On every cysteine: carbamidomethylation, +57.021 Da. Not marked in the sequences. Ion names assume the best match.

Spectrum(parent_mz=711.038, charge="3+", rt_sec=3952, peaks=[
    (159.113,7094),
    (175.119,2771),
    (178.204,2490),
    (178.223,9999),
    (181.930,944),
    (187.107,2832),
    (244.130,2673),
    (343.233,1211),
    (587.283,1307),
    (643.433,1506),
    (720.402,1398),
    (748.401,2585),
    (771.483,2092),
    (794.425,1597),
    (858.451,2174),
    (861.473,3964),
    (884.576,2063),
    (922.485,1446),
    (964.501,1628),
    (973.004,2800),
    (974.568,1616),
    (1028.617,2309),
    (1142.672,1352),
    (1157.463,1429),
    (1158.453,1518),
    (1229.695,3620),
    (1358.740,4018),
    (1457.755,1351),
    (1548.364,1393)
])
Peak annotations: 175.119 [y_1 +R]; 643.433 [y_4 +K[GG]LI]; 771.483 [y_5 +Q]; 884.576 [y_6 +L]; 1028.617 [y_8 +GS]; 1142.672 [y_9 +N]; 1229.695 [y_10 +S]; 1358.740 [y_11 +E]; 858.451 [y_14++ +EEV]; 922.485 [y_16++ +GA]; 973.004 [y_17++ +T]; 187.107 [b_2 +SV]; 720.402 [y_12-H2O++]; 964.501 [y_17-NH3++]; 159.113 [a_2]
First choice: SVTGAEEVESNGSLQK[GG]LIR, 99%
PTMs: a diglycine remnant of ubiquitin on K16
Elemental formula: C88H151N27O34
Calculated mass: 2130.0917 Da
Protein match: Calpain-2 catalytic subunit (CAPN2, P17655)
Residues: 265-283
Taxon: Homo sapiens
Precursor neutral mass: 2130.092 Da
Termini: one end was not made by the enzyme

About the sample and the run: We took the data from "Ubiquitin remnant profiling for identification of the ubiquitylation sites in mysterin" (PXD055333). This one is from Homo sapiens. Experimental condition: strain: HEK293T; material: cells; genotype: mysterin wild type overexpression; extract: K-ε-GG ubiquitin remnant peptide enrichment. Proteolysis was carried out with trypsin. Instrument and fragmentation method: Orbitrap Fusion Lumos, HCD.